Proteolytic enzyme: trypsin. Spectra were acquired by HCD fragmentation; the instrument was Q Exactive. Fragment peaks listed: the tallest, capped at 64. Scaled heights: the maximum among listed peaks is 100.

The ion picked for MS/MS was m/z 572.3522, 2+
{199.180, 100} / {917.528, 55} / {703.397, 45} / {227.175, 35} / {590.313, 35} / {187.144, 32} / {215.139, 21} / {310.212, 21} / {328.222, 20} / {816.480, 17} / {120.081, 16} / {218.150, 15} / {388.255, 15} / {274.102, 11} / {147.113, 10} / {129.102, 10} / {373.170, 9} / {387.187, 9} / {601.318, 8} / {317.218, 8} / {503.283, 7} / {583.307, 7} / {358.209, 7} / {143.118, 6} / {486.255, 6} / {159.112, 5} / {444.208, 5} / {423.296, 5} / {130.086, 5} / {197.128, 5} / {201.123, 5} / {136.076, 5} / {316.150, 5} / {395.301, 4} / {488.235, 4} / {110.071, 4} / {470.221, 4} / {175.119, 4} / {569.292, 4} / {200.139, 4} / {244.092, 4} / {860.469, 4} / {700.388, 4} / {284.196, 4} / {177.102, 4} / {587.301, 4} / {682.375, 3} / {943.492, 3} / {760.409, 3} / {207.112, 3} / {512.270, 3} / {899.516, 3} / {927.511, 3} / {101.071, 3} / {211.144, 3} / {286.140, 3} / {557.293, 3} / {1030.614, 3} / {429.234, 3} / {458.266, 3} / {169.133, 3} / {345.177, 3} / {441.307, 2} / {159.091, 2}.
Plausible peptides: {"LITLISDAVAK": "99%"}
Mods: none; Theoretical neutral mass: 1142.6911 Da; Order not fixed by the main ion series: none
Fragment matches:
ion	m/z
y1-H2O	129.102
y1-NH3	130.086
y1	147.113
int IT-CO	187.144
int IT-H2O	197.128
a2	199.180
y2-H2O	200.139
y2-NH3	201.123
int IT	215.139
y2	218.150
b2	227.175
int SDA	274.102
int DAV	286.140
b3-H2O	310.212
int ISD	316.150
y3	317.218
b3	328.222
int SDAV	373.170
int ISDA	387.187
y4	388.255
b4-H2O	423.296
int LISD	429.234
b4	441.307
y5-NH3	486.255
y5	503.283
y6	590.313
y7	703.397
y8	816.480
y9-H2O	899.516
y9	917.528
y10	1030.614